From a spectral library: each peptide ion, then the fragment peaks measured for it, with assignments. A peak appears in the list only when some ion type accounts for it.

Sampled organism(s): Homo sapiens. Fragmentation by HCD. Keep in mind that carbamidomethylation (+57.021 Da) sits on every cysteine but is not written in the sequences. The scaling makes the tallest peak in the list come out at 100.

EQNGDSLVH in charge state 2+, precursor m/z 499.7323
102.055 = 26.7 <a1>
110.072 = 30.7 <immonium H>
156.077 = 100.0 <y1>
201.123 = 5.6 <SL internal>
237.135 = 5.1 <y2-18>
240.099 = 37.0 <b2-18>
255.146 = 43.7 <y2>
258.109 = 5.2 <b2>
368.231 = 15.0 <y3>
373.173 = 7.6 <GDSL internal>
455.261 = 24.5 <y4>
570.281 = 6.3 <y5>
627.309 = 15.9 <y6>
724.323 = 5.5 <y7-17>
741.354 = 27.1 <y7>
Reliability: 99%